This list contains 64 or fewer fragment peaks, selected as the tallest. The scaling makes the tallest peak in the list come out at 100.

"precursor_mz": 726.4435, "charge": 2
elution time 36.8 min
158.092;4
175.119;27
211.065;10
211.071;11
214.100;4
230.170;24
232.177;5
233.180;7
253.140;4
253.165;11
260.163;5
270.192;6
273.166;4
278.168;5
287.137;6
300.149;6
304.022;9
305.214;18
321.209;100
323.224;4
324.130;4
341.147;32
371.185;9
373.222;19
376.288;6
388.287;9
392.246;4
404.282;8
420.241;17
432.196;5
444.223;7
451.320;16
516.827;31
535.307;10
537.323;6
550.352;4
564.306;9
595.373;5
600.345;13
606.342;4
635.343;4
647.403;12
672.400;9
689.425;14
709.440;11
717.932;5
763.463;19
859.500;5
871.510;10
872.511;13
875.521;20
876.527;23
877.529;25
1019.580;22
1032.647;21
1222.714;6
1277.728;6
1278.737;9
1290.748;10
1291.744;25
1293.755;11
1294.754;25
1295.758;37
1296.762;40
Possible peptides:
#1 [+304.2071]-DLRPAGSK[+304.2071] (good)
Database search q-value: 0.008; Species: Rattus norvegicus; Neutral mass: 1450.872 Da; Residues whose order the peaks leave open: L2-R3, P4-A5, G6-S7
Fragment annotation:
m/z 305.214: cleaved tag
m/z 392.246: a1
m/z 420.241: b1
m/z 451.320: y1
m/z 516.827: y7^2
m/z 595.373: y3
m/z 672.400: b3-NH3
m/z 689.425: b3
m/z 717.932: parent-NH3^2
m/z 763.463: y5
m/z 1032.647: y7

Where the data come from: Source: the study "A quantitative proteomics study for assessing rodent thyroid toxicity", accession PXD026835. The sample material stems from Rattus norvegicus. Conditions of this sample: strain: Wistar (RjHan:WI), male; material: liver; fraction: 2. The proteins had been digested by trypsin. Note that the data were acquired on Q Exactive HF with HCD fragmentation.